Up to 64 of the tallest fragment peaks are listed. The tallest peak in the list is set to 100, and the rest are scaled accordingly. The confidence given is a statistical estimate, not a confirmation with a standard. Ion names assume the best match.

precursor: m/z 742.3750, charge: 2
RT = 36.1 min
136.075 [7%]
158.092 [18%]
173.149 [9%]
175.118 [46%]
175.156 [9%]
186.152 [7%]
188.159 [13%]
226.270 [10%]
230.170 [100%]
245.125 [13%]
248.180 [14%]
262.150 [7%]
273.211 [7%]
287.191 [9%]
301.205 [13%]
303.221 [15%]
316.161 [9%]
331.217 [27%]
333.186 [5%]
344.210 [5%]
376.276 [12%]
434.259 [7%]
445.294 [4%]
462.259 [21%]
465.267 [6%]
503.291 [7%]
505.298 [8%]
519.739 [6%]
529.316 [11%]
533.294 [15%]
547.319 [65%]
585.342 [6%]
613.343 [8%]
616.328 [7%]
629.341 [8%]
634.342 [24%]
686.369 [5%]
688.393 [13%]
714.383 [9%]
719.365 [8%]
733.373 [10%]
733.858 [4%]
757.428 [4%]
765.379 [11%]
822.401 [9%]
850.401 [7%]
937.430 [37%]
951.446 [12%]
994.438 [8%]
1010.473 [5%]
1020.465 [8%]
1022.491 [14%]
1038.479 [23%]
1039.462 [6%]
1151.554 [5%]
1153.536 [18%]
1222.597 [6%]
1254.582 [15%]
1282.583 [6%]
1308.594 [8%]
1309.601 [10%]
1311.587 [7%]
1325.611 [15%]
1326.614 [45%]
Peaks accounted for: 175.12 y1, 262.15 y2, 333.19 y3, 547.32 y5, 719.37 y7, 850.40 y8, 951.45 y9, 1022.49 y10, 1153.54 y11, 331.22 b1, 462.26 b2, 533.29 b3, 634.34 b4, 765.38 b5, 822.40 b6, 937.43 b7, 1038.48 b8, 1151.55 b9, 1222.60 b10, 158.09 y1-NH3, 245.13 y2-NH3, 316.16 y3-NH3, 616.33 b4-H2O, 1020.47 b8-H2O, 303.22 a1, 434.26 a2, 505.30 a3, 733.37 p-H2O(2+), 733.86 p-NH3(2+), 230.17 tag ion
Candidates:
- [+229.1629]-TMATMGDTLASR - near certain, 99%
Modifications: a TMT 6/10/11-plex tag on the N-terminus; Chemical formula: C57[13C]4H107N16[15N]O21S2; Precursor error: -1.3 ppm; Matched intensity: 63%; Bond coverage: 11 of 11; Species: Homo sapiens; Order taken from the database: none

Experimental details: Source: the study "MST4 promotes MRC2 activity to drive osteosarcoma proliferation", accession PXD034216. Biological source: Homo sapiens. Conditions of this sample: strain: SaOS-2; material: osteosarcoma cells; tmt mix: MST4 overexpression and empty vector control, three replicates each. Proteins were cut into peptides with trypsin. Instrument: Orbitrap Fusion; fragmentation: HCD.